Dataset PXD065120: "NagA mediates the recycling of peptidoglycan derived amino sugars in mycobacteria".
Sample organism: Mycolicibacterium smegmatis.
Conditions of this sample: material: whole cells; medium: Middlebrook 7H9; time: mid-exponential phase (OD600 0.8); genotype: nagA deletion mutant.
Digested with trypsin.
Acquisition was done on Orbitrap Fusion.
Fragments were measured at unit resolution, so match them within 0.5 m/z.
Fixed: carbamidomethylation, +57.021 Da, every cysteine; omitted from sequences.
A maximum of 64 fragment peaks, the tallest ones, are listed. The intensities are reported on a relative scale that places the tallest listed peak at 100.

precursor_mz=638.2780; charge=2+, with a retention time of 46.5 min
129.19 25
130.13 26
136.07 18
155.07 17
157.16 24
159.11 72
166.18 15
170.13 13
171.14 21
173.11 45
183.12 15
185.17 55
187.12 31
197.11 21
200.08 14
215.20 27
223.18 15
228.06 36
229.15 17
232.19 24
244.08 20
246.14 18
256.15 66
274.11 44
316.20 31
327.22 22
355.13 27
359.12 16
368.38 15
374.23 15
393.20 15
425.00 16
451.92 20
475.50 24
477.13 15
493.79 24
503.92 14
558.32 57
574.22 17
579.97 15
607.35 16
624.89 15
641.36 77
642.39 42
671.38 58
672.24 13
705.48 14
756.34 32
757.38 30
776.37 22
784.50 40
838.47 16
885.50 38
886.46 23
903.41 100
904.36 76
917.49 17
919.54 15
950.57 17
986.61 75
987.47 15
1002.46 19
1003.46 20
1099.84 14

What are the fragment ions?
136.07 [Imm-Y]; 155.07 [b2-18]; 157.16 [y1-18]; 173.11 [b2]; 246.14 [a3]; 256.15 [b3-18]; 274.11 [b3]; 355.13 [b4-18]; 641.36 [y5]; 642.39 [y5+i]; 756.34 [y6]; 903.41 [y7]; 1002.46 [y8]

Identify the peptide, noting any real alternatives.
DGTVFDSSYER (confidence 0.99)

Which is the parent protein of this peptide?
Peptidyl-prolyl cis-trans isomerase (MSMEG_3434, A0QXV0), residues 135 to 145; the same sequence is also encoded elsewhere (other genes: 1).

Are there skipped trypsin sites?
None were missed.